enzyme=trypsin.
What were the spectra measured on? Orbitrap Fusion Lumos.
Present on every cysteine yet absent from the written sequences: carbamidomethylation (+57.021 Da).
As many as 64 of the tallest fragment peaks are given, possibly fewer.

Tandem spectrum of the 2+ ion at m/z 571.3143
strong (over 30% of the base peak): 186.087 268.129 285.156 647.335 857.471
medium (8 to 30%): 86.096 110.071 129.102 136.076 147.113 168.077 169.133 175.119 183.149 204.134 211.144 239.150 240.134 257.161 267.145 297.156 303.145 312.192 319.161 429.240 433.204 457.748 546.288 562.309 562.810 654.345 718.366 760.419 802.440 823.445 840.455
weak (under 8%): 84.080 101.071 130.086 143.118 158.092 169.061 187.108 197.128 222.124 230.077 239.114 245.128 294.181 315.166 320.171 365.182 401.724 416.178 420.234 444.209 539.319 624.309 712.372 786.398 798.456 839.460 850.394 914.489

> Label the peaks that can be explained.
147.113 y1
204.134 y2
319.161 y3
433.204 y4
546.288 y5
647.335 y6
760.419 y7
857.471 y8
429.240 y8^2
186.087 b2
285.156 b3
129.102 y1-H2O
130.086 y1-NH3
187.108 y2-NH3
416.178 y4-NH3
315.166 y6-H2O^2
839.460 y8-H2O
420.234 y8-H2O^2
168.077 b2-H2O
169.061 b2-NH3
267.145 b3-H2O
268.129 b3-NH3
365.182 b4-NH3
101.071 a1
158.092 a2
257.161 a3
562.309 prec-H2O^2
169.133 internal-VP-CO
183.149 internal-PL-CO
197.128 internal-VP
211.144 internal-PL
230.077 internal-ND
294.181 internal-PLT-H2O
312.192 internal-PLT
444.209 internal-TLND
539.319 internal-PLTLN
654.345 internal-PLTLND
84.080 Imm-K-NH3
86.096 Imm-L/I

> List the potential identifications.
{"QGVPLTLNDGK": "99%"}

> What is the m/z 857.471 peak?
The ion at m/z 857.471 is y8, corresponding to the last 8 residues (PLTLNDGK), charge 1+.

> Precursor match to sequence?
Error +0.1 ppm vs. calculated m/z 571.3142.

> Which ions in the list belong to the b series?
b2 and b3.